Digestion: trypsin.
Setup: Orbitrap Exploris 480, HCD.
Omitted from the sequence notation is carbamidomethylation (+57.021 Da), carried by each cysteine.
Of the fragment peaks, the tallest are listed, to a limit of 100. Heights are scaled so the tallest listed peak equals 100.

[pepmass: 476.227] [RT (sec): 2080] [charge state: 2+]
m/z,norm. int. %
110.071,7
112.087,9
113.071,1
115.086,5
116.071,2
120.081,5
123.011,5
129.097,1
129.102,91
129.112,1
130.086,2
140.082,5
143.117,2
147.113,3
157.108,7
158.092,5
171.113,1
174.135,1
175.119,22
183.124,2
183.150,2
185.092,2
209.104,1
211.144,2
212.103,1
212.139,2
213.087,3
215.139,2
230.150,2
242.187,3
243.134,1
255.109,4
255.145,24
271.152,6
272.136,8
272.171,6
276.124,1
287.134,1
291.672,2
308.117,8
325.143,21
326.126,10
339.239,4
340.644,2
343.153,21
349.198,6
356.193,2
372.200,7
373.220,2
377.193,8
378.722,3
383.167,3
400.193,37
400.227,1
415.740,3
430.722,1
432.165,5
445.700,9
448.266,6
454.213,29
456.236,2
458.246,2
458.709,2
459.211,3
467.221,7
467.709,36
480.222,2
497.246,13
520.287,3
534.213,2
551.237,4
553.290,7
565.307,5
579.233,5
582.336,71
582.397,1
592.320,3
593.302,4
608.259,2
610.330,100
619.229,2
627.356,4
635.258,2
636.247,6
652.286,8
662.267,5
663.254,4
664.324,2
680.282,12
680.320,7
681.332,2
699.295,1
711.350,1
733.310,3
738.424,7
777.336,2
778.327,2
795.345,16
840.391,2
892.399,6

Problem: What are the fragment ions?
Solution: immonium R-NH3 at 112.087, immonium F at 120.081, a1 at 129.112, y1-H2O at 157.108, y1-NH3 at 158.092, y1 at 175.119, b2-NH3 at 255.109, y2-NH3 at 255.145, b2 at 272.136, y2 at 272.171, b5++ at 340.644, y3-NH3 at 356.193, y3 at 373.220, b3 at 432.165, parent-H2O++ at 467.221, parent-NH3++ at 467.709, y4 at 520.287, a4 at 551.237, b4 at 579.233, a5 at 652.286, b5-H2O at 662.267, b5-NH3 at 663.254, b5 at 680.282, y5 at 680.320, b6 at 777.336, y6 at 795.345

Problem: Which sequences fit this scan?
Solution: {"RDCFTPR": "99%"}

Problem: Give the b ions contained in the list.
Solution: b2, b3, b4, b5 and b6.

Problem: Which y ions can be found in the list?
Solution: y1, y2, y3, y4, y5 and y6.